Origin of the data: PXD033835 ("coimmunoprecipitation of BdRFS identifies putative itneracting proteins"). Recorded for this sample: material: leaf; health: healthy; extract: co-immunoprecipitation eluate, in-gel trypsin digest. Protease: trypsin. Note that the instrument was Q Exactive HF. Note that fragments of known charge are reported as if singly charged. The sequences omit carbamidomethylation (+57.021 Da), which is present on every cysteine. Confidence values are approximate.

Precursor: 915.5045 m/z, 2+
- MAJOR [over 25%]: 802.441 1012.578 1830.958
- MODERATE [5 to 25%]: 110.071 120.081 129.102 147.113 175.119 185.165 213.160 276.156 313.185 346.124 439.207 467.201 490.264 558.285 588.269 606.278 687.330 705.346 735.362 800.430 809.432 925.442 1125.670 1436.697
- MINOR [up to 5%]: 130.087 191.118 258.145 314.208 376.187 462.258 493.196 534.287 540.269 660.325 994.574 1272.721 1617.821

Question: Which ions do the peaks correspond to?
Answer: 147.113 is y1 +K; 490.264 is y5; 802.441 is y8 +PSK; 1012.578 is y10 +PL; 1125.670 is y11 +L; 1272.721 is y12 +F; 809.432 is y15++ +TED; 213.160 is b2 +IV; 314.208 is b3 +T; 558.285 is b5 +ED; 705.346 is b6 +F; 129.102 is y1-H2O; 130.087 is y1-NH3; 994.574 is y10-H2O; 540.269 is b5-H2O; 687.330 is b6-H2O; 185.165 is a2; 313.185 is internal PSK; 346.124 is internal TED; 376.187 is internal DFL; 493.196 is internal TEDF; 120.081 is imm F

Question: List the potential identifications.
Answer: IVTEDFLPLPSKGQTGK, 0.99

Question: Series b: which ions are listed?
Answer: b2, b3, b5 and b6.